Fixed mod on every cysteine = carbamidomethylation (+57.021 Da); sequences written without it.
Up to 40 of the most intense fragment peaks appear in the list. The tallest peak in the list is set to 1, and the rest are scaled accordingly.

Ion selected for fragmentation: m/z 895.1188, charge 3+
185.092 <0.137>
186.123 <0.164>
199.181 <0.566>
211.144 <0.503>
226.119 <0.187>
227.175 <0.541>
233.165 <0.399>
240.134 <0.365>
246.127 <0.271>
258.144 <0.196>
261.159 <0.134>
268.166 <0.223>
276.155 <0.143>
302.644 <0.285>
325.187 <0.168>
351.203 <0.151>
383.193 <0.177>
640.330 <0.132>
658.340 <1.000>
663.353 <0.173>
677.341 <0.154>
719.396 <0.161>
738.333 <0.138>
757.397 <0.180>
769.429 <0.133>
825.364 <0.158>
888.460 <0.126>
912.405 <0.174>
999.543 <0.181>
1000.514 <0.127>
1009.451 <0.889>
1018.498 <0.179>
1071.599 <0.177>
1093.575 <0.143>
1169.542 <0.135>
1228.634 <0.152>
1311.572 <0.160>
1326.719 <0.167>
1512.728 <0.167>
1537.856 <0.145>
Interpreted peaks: 1169.54 y10 | 1512.73 y13 +PFV | 1018.50 y18^2 | 186.12 b2 +GK
Top hit: GKFSDLPQVAQPFVGHWANVCTPK
Confidence in the match: about even
Other contenders: LLLADASSHSYLSHGMIEVPGLDEK via the M+1 peak (less likely)
Neutral mass: 2682.335 Da

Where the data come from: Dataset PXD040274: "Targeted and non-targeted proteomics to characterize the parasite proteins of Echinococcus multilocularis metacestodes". The biological source of the sample is Echinococcus multilocularis. Sample conditions: material: metacestode vesicle tissue; method: nanoLC C18, Q Exactive, data-dependent label-free. Digestion: trypsin. The spectra were recorded with HCD fragmentation.